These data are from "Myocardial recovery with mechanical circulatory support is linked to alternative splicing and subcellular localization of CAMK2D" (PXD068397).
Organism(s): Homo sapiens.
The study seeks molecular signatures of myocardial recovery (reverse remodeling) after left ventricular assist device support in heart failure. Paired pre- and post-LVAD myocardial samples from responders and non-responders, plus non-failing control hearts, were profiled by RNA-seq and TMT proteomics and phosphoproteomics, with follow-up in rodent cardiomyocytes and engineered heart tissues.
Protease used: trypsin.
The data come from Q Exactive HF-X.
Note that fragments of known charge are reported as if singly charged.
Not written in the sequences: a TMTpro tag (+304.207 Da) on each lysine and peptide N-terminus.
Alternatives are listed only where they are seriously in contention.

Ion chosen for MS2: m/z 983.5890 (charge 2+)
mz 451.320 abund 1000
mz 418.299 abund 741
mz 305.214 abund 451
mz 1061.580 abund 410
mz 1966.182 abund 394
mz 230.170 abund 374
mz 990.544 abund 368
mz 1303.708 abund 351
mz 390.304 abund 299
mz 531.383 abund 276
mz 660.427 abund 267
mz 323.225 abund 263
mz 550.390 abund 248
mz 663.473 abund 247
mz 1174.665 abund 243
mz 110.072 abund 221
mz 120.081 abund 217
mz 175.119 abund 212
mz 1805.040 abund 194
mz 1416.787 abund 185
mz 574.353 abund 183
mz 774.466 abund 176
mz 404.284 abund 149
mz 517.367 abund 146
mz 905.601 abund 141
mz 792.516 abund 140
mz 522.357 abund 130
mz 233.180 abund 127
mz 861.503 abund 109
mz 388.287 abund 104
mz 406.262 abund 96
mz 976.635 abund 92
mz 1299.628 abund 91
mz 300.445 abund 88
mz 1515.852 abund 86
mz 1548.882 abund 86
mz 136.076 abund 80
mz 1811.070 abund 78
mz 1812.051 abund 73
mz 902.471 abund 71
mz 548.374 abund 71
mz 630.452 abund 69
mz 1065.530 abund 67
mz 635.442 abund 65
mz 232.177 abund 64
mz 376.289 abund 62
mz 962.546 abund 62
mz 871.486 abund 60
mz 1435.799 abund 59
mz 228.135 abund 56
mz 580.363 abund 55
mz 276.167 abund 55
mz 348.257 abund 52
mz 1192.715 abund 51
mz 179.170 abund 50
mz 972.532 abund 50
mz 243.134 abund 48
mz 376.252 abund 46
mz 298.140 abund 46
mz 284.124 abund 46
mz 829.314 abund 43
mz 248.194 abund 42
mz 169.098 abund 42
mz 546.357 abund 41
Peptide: ILENSEALELVK - almost certain
Share of listed intensity explained: 63%
Bond coverage: 11 of 11
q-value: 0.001
Protein: Gamma-enolase (ENO2, P09104)
Neutral mass: 1965.163 Da
Specificity: one end was not made by the enzyme
Residues the ladder does not order: none
Peak identities: 243.134: internal LE; 305.214: cleaved tag; 390.304: a1; 418.299: b1; 451.320: y1; 531.383: b2; 550.390: y2; 660.427: b3; 663.473: y3; 774.466: b4; 792.516: y4; 861.503: b5; 905.601: y5; 962.546: a6; 972.532: b6-H2O; 976.635: y6; 990.544: b6; 1061.580: b7; 1174.665: b8; 1192.715: y8; 1303.708: b9; 1416.787: b10; 1435.799: y10; 1515.852: b11; 1548.882: y11; 1966.182: precursor